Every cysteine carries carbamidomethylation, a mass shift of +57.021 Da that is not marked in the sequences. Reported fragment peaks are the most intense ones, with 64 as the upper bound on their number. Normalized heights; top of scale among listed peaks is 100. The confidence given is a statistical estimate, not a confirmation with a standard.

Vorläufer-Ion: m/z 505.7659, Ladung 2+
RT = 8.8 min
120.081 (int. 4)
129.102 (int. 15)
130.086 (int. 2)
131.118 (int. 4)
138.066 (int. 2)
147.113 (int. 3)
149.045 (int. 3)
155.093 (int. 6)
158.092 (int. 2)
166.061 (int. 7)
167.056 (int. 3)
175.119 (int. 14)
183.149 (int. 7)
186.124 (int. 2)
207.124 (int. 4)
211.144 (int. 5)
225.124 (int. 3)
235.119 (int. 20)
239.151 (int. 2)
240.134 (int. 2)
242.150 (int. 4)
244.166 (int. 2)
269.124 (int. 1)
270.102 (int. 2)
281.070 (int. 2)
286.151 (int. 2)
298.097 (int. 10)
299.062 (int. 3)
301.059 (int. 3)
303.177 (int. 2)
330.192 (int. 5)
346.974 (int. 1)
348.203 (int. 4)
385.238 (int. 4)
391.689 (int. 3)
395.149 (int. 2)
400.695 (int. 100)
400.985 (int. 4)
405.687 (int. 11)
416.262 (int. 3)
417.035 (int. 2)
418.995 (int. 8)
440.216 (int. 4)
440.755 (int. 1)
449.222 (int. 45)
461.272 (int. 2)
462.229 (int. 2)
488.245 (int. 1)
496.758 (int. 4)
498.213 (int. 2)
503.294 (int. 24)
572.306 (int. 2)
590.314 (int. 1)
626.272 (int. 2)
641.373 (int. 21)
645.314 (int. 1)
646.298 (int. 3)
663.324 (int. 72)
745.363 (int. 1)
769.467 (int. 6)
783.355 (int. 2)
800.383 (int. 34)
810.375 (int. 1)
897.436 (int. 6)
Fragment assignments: 158.092 [y1-NH3], 175.119 [y1], 183.149 [a2], 207.124 [int PH-CO], 211.144 [b2], 235.119 [int PH], 242.150 [int LQ], 270.102 [int HC-CO], 286.151 [y2-NH3], 298.097 [int HC], 303.177 [y2], 330.192 [b3-H2O], 348.203 [b3], 391.689 [y6-H2O^2+], 395.149 [int PHC], 400.695 [y6^2+], 416.262 [y3], 440.216 [y7-H2O^2+], 449.222 [y7^2+], 496.758 [precursor-H2O^2+], 498.213 [int HCSL], 503.294 [y4], 645.314 [y5-H2O], 646.298 [y5-NH3], 663.324 [y5], 783.355 [y6-NH3], 800.383 [y6], 897.436 [y7]
Interpretation: LPHCSLQR
Posterior probability: 0.99
Runners-up: none close
Molecular formula: C42H71N15O12S; Error: +4.5 ppm; Matched intensity: 73%; Backbone bonds with an ion: 7 of 7; Organism: Homo sapiens; Order taken from the database: none

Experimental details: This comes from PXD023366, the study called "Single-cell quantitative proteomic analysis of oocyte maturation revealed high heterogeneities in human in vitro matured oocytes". Sample species: Homo sapiens. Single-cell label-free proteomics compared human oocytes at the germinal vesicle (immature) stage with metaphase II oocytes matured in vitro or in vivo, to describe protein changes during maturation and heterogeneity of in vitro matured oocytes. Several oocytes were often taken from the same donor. Sample details: material: oocyte (single cell); time: metaphase II; treatment: in vivo maturation. Protease: trypsin. Setup: Q Exactive HF, HCD.